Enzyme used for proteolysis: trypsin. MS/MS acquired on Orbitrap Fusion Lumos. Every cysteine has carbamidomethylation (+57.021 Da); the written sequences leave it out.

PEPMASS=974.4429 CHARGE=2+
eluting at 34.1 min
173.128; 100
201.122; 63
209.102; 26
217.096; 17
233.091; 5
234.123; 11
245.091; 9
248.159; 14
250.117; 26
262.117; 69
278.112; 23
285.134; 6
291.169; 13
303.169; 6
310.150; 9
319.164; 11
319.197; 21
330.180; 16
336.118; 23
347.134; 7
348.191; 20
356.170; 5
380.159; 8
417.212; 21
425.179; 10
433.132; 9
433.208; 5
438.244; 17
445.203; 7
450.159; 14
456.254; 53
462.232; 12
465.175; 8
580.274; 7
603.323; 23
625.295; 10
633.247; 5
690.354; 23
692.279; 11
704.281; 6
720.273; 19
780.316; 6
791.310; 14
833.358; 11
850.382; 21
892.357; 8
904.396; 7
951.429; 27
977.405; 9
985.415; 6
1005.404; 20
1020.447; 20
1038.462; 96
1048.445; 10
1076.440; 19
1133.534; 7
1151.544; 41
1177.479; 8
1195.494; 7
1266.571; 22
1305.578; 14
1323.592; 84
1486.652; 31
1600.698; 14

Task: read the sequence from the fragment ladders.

Since the precursor at m/z 974.4429 has charge 2+, its neutral mass is 1946.871 Da.

In the y series, reading runs from the C-terminus and begins at water plus a proton (19.018):
y2 248.159: +229.141 = a gap consistent with K + T
y3 319.197: +71.038 = A
y4 456.254: +137.057 = H
y5 603.323: +147.069 = F
y6 690.354: +87.031 = S
y7 850.382: +160.028 = C(+57.02)
y8 951.429: +101.047 = T
y9 1038.462: +87.033 = S
y10 1151.544: +113.082 = L/I
y11 1266.571: +115.027 = D
y12 1323.592: +57.021 = G
y13 1486.652: +163.060 = Y
y14 1600.698: +114.046 = N
Going from the last y ion to the whole peptide (MH+): 347.18 = a gap that this step does not resolve

b ions, from the N-terminus, starting at a proton (1.007):
b2 201.122: +200.115 = a gap consistent with L/I + S, or T + V
b3 348.191: +147.069 = F
b4 462.232: +114.041 = N
b5 625.295: +163.063 = Y

Sequence with mass gaps: {200.115}FNYGDLSTCSFHA{229.141}. I and L are not distinguished.

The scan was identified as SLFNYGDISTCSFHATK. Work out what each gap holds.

- SL: calculated 200.116, observed 200.115
- TK: calculated 229.143, observed 229.141
Total: 1946.883 Da calculated, 1946.871 Da from the precursor.

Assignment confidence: secure
Peaks accounted for:
173.128 → a2
201.122 → b2
209.102 → internal-HA
234.123 → internal-FN-CO
248.159 → y2
250.117 → internal-NY-CO
262.117 → internal-FN
278.112 → internal-NY
285.134 → internal-FH
310.150 → internal-HAT
319.197 → y3
330.180 → b3-H2O
336.118 → internal-YGD
348.191 → b3
356.170 → internal-FHA
425.179 → internal-FNY
438.244 → y4-H2O
445.203 → b4-NH3
450.159 → internal-NYGD
456.254 → y4
462.232 → b4
603.323 → y5
625.295 → b5
690.354 → y6
780.316 → b7-NH3
833.358 → y7-NH3
850.382 → y7
951.429 → y8
1020.447 → y9-H2O
1038.462 → y9
1133.534 → y10-H2O
1151.544 → y10
1266.571 → y11
1305.578 → y12-H2O
1323.592 → y12
1486.652 → y13
1600.698 → y14